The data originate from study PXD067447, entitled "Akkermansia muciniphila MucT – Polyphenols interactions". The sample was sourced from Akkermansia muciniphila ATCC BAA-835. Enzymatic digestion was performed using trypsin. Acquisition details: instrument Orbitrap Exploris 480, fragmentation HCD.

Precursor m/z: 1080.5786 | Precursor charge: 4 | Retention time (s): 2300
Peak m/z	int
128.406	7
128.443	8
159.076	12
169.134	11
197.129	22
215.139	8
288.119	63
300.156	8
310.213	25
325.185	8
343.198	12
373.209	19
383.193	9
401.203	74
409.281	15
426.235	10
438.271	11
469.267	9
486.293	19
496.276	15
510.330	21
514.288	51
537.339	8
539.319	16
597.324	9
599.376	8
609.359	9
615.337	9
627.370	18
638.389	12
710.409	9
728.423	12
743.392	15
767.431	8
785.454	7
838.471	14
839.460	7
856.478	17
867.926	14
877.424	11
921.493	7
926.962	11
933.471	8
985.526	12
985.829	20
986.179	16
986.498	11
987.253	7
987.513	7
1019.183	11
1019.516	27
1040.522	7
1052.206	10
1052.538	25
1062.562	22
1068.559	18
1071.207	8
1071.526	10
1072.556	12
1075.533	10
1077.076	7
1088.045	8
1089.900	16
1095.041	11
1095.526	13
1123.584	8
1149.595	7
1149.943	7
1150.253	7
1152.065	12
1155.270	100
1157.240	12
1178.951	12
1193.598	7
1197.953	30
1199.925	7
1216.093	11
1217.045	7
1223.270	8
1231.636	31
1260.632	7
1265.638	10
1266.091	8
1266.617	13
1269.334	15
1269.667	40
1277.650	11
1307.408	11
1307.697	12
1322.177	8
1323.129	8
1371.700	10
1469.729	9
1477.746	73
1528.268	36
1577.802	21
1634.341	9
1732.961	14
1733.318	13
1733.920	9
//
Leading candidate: TGEIILTGAPVIVTPDVIVKNPNKDAFIRVYSNGNMYGSR (confidence 90%)
Chemical formula: C193H312N52O58S | Monoisotopic mass: 4318.2784 Da | Explained intensity: 66% | Bond coverage: 19 of 39 | From protein: Organic solvent tolerance-like N-terminal domain-containing protein (Amuc_0678, B2UPY0) | Residues: 255-294
Annotated peaks: 1155.270: y31+++, 401.203: b4+, 1477.746: y26++, 288.119: b3+, 514.288: b5+, 1269.667: y35+++ isotope, 1528.268: y27++, 1231.636: y34+++, 1197.953: y33+++, 1019.516: y27+++ isotope, 310.213: int PVI, 1052.538: y28+++ isotope, 197.129: int PV, 510.330: int PVIVT, 1577.802: y28++, 373.209: a4+, 486.293: a5+, 627.370: b6+, 856.478: b9+, 1089.900: y29+++, 496.276: b5-H2O+, 1269.334: y35+++, 409.281: int PVIV, 838.471: b9-H2O+, 867.926: y15++, 1178.951: y32+++, 159.076: b2+, 1152.065: y20++, 728.423: b7+, 343.198: int LTGA, 1095.041: y19++, 1019.183: y27+++, 1216.093: y21++, 169.134: int PV-CO, 1265.638: y22++, 1371.700: y24++, 1052.206: y28+++, 710.409: b7-H2O+, 609.359: b6-H2O+, 1634.341: y29++, 383.193: b4-H2O+, 767.431: b8-H2O+, 599.376: a6+, 215.139: int LT, 1322.177: y23++, 300.156: int GEI, 325.185: int GAPV
Probable co-eluting peptide: HISHLYGLFPGTEWDVLNTPEYAEAVRK, charge 3, m/z 1081.55; its peaks: 921.493: b8+, 1062.562: y9+, 1068.559: b9+, 1277.650: y11+